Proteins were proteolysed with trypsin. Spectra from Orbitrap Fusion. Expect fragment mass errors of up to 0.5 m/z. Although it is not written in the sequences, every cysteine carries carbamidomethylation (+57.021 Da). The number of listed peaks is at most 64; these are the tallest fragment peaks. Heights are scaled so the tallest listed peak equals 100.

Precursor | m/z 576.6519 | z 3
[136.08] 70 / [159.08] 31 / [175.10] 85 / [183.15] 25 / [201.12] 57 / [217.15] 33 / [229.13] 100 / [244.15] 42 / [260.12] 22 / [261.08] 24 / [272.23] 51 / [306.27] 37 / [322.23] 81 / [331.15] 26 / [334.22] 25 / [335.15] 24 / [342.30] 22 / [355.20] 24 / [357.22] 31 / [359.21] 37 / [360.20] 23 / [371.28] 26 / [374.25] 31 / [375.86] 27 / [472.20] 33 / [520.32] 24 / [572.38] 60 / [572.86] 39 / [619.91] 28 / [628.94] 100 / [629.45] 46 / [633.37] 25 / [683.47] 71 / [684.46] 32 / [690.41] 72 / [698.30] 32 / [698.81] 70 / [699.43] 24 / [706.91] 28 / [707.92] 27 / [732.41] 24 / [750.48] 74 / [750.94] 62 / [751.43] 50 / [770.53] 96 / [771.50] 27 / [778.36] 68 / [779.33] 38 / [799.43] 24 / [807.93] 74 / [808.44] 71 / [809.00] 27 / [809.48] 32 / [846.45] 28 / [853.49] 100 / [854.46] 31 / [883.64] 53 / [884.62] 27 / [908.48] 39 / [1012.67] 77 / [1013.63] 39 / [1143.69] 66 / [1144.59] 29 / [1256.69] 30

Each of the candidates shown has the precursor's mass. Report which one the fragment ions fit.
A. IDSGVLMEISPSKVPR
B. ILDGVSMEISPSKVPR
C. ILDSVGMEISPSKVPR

A (IDSGVLMEISPSKVPR). Matched b and y ion counts: 17 for A, 12 for B and 12 for C.

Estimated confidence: 99%
Peak annotations:
| m/z | ion |
|---|---|
| 175.10 | y_1 |
| 201.12 | a_2 |
| 229.13 | b_2 |
| 272.23 | y_2 |
| 342.30 | y_6^2+ |
| 355.20 | b_4-H2O |
| 371.28 | y_3 |
| 472.20 | b_5 |
| 619.91 | y_11-H2O^2+ |
| 628.94 | y_11^2+ |
| 683.47 | y_6 |
| 684.46 | y_6 13C |
| 706.91 | y_13^2+ |
| 750.48 | y_14^2+ |
| 770.53 | y_7 |
| 771.50 | y_7 13C |
| 807.93 | y_15^2+ |
| 883.64 | y_8 |
| 884.62 | y_8 13C |
| 1012.67 | y_9 |
| 1013.63 | y_9 13C |
| 1143.69 | y_10 |
| 1144.59 | y_10 13C |
| 1256.69 | y_11 |